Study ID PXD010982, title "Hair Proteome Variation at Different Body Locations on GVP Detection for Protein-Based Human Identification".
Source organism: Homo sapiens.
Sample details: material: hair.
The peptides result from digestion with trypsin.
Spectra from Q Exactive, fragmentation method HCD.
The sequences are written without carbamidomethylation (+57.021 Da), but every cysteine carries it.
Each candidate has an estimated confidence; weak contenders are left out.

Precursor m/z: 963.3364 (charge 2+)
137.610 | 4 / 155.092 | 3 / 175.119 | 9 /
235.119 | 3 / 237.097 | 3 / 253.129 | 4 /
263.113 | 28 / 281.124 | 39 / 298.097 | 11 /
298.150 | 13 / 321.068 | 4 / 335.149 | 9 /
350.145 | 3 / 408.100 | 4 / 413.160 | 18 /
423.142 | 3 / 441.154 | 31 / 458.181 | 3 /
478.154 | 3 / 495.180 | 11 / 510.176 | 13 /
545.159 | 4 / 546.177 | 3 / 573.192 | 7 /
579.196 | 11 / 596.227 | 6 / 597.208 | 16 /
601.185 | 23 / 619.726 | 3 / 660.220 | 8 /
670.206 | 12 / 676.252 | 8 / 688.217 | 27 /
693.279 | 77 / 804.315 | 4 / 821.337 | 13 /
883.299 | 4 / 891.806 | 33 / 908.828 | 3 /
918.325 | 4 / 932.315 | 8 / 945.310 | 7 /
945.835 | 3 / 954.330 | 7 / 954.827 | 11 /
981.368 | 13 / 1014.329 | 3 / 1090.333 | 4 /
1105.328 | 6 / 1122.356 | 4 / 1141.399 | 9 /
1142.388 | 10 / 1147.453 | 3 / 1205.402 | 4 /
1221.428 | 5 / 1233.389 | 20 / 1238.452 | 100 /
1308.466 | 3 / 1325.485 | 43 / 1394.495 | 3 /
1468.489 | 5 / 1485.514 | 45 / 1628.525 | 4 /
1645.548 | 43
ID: [+42.0106]-THCCSPCCQPTCCR (prob. 99%)
Calculated monoisotopic mass: 1924.6565 Da
Mass error: +0.9 ppm
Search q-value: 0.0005
Observed mass: 1924.658 Da
Matched peaks:
175.119 y1
253.129 a2
263.113 b2-H2O
281.124 b2
298.097 HC internal
321.068 CC internal
335.149 y2
408.100 CCS internal
413.160 a3
423.142 b3-H2O
441.154 b3
478.154 y3-NH3
495.180 y3
545.159 HCCS internal
546.177 PCCQ internal
573.192 a4
579.196 y4-NH3
596.227 y4
601.185 b4
619.726 y9++
660.220 a5
670.206 b5-H2O
676.252 y5-NH3
688.217 b5
693.279 y5
804.315 y6-NH3
821.337 y6
883.299 y13-NH3++
891.806 y13++
954.330 p-H2O++
954.827 p-NH3++
981.368 y7
1105.328 b8
1141.399 y8
1221.428 y9-NH3
1233.389 b9
1238.452 y9
1308.466 y10-NH3
1325.485 y10
1468.489 y11-NH3
1485.514 y11
1628.525 y12-NH3
1645.548 y12